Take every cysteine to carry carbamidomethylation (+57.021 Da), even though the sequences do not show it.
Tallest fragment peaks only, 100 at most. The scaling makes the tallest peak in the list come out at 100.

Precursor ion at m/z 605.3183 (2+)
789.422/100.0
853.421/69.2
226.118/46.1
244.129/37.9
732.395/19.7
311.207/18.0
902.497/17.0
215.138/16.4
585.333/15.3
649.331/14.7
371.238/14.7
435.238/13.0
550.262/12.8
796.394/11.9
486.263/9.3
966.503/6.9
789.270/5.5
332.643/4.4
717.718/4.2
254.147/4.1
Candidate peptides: {"AATLGFVDLM[+15.9949]R": "99%"}
Elemental formula: C53H88N14O16S | Calculated mass: 1208.6223 Da | Precursor error: -0.2 ppm | Intensity explained: 83% | Bond coverage: 6 of 10 | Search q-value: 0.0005 | Protein match: Ribulose bisphosphate carboxylase large chain (cbbL, Q44176) | Measured neutral mass: 1208.622 Da
Explained peaks: 215.138 [internal-TL], 226.118 [b3-H2O], 244.129 [b3], 371.238 [y3-CH4SO], 435.238 [y3], 486.263 [y4-CH4SO], 550.262 [y4], 585.333 [y5-CH4SO], 649.331 [y5], 789.422 [y7-CH4SO], 796.394 [y6], 853.421 [y7], 966.503 [y8]

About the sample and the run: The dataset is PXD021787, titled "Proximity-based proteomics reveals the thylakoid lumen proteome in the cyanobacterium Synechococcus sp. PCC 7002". The study covers Synechococcus sp. and Picosynechococcus sp. PCC 7002. Sample details: strain: PCC 7002; material: cells; medium: A+ medium, 37 °C, continuous light; treatment: biotin-phenol 2.5 mM 30 min then H2O2 10 mM 1 min (APEX2 labelling); extract: streptavidin enrichment of biotinylated proteins, on-bead trypsin digest. For digestion, trypsin was used. The measurements were made on Q Exactive HF-X. Fragments with a clear isotope pattern were recalculated as singly charged ions.